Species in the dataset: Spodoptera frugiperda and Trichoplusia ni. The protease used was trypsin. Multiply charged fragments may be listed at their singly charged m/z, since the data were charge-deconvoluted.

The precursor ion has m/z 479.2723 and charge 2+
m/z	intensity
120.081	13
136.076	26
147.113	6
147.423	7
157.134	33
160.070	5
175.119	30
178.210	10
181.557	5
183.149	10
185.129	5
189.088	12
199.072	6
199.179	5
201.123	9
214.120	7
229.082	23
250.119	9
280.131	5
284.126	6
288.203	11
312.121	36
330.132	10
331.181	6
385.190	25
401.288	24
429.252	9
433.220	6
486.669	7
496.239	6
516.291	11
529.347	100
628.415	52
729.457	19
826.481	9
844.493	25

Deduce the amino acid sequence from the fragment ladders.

The precursor appears at m/z 479.2723 with charge 2+; its neutral mass is 956.530 Da.

For the y series, read from the C-terminus and start from water plus a proton (19.018):
y1 175.119: +156.101 = R
y2 288.203: +113.084 = L/I
y3 401.288: +113.085 = L/I
y4 529.347: +128.059 = Q
y5 628.415: +99.068 = V
y6 729.457: +101.042 = T
y7 844.493: +115.036 = D
The gap from the last y ion to the whole peptide (MH+) is 113.04, which corresponds to A with the terminal +42.01

Series: b; read from: N-terminus; start: a proton (1.007):
b2 229.082: +228.075 = perhaps M + P, or N + N (order unknown)
b3 330.132: +101.050 = T

Peptide: [Acetyl]-ADTVQILR | calculated mass: 956.529 Da. The ladders do not distinguish L from I.

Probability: 99%
Marked peaks:
- 175.119: y1
- 201.123: int TV
- 229.082: b2
- 288.203: y2
- 312.121: b3-18
- 330.132: b3
- 401.288: y3
- 529.347: y4
- 628.415: y5
- 729.457: y6
- 826.481: y7-18
- 844.493: y7